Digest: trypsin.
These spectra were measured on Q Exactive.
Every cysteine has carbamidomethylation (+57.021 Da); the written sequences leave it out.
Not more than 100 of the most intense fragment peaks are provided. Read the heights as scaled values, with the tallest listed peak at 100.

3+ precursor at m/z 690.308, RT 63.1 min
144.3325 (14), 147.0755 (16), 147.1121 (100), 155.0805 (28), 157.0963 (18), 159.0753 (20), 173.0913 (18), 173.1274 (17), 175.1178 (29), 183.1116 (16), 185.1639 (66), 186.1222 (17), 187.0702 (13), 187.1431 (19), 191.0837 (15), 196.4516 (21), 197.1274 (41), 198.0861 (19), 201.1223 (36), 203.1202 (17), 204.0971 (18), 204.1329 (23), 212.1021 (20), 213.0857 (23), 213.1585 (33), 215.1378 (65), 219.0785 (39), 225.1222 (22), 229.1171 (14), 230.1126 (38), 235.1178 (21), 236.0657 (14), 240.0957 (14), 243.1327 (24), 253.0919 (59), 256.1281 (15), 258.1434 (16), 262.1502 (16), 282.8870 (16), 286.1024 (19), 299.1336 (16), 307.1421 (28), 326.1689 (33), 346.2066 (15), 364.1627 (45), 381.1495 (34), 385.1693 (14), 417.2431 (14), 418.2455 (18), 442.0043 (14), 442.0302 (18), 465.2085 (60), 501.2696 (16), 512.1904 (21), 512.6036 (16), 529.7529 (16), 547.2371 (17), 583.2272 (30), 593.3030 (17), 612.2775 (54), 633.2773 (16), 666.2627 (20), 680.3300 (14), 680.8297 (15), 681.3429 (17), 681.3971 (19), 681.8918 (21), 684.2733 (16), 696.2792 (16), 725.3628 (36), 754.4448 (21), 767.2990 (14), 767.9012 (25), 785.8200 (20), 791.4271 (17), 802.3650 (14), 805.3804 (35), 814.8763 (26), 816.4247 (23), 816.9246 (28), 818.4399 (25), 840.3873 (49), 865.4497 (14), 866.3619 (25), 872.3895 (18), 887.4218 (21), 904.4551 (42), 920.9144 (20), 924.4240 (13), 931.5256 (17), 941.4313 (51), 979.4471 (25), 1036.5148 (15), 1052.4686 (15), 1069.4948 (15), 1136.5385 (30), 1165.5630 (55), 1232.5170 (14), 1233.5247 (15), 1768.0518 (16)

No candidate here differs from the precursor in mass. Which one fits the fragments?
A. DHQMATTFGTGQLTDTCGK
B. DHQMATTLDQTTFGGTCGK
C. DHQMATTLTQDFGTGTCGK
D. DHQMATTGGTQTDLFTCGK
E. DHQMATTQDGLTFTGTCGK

D = DHQMATTGGTQTDLFTCGK.

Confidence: 99%
Annotated peaks:
147.1121: y(1)+
204.1329: y(2)+
364.1627: y(3)+
465.2085: y(4)+
612.2775: y(5)+
725.3628: y(6)+
840.3873: y(7)+
941.4313: y(8)+
1069.4948: y(9)+
253.0919: b(2)+
381.1495: b(3)+
512.1904: b(4)+
583.2272: b(5)+
684.2733: b(6)+
186.1222: y(2)-H2O+
1052.4686: y(9)-NH3+
666.2627: b(6)-H2O+